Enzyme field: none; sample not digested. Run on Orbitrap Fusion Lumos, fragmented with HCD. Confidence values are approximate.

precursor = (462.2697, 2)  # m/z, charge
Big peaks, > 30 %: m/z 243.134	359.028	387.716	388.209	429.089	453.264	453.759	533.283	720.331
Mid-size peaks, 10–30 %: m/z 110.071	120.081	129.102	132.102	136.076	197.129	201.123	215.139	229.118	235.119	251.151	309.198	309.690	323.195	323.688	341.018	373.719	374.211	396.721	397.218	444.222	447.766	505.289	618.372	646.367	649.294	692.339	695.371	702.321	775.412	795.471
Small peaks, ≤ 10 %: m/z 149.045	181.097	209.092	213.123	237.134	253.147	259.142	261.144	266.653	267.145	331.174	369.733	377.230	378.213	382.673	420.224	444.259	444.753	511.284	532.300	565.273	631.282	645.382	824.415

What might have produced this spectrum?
{"QGKVHLEL": "99%"}

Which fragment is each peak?
imm. H	110.07
y1	132.10
int. VH	237.13
y2-H2O	243.13
int. HL	251.15
y2	261.14
b5-H2O++	266.65
b5-NH3++	267.15
b6-H2O++	323.20
b6-NH3++	323.69
y6++	369.73
b7-H2O++	387.72
b7-NH3++	388.21
b7++	396.72
p-H2O++	453.26
p-NH3++	453.76
y4	511.28
b5-H2O	532.30
b5-NH3	533.28
b6-H2O	645.38
b6-NH3	646.37
b7-NH3	775.41
y7	795.47

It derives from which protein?
Ras GTPase-activating protein 2 (RASA2, Q15283), residues 150 to 157 (other genes whose proteins hold it: 1).